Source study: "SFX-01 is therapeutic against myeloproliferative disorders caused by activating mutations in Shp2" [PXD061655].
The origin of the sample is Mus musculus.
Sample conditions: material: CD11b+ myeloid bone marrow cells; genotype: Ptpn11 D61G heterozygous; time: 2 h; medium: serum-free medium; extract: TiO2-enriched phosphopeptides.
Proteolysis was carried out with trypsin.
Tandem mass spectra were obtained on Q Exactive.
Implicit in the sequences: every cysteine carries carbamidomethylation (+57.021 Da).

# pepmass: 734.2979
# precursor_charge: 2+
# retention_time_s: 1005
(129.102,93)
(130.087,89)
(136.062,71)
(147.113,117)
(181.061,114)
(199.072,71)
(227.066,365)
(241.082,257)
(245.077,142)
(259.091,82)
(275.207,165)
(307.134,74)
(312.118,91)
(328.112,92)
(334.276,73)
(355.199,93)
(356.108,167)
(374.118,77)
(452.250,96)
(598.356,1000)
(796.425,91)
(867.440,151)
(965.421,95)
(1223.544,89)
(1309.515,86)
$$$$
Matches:
* EDEEAES(ph)PPEKK, 99%
Precursor mass error: -0.1 ppm; Bond coverage: 5 of 11; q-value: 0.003; From protein: Nuclear ubiquitous casein and cyclin-dependent kinase substrate 1 (Nucks1, Q80XU3)
Matched peaks:
y1 147.113
y2 275.207
y5 598.356
b2 245.077
b3 374.118
y1-H2O 129.102
y1-NH3 130.087
y7-H3PO4 796.425
b2-H2O 227.066
b3-H2O 356.108
int. EE-H2O 241.082
int. EE 259.091
int. PEK 355.199
int. PPEK 452.250